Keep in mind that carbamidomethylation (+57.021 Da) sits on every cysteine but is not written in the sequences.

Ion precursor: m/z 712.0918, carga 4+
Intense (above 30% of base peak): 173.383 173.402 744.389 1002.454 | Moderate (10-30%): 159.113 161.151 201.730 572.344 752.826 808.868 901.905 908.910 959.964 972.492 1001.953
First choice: SVAEGETGHAFGHFDFLAEVGDPVTGAK
Probability: 60%
Measured neutral mass: 2844.338 Da
Annotation:
159.11	a2
572.34	y6
744.39	y8
901.91	b17²⁺
972.49	y10
1001.95	b19²⁺
1002.45	b19²⁺ iso1

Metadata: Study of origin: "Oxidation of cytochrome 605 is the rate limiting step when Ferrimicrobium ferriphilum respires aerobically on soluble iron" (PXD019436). Sample: Ferrimicrobium acidiphilum DSM 19497. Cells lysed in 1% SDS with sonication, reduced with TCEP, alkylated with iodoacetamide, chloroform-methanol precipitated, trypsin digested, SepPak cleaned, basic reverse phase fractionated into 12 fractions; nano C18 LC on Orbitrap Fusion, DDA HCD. The sample: run type: fraction series; strain: DSM 19497; material: cells; fraction: basic reverse phase fraction 12. The proteins had been digested by trypsin. Acquired on Orbitrap Fusion with HCD.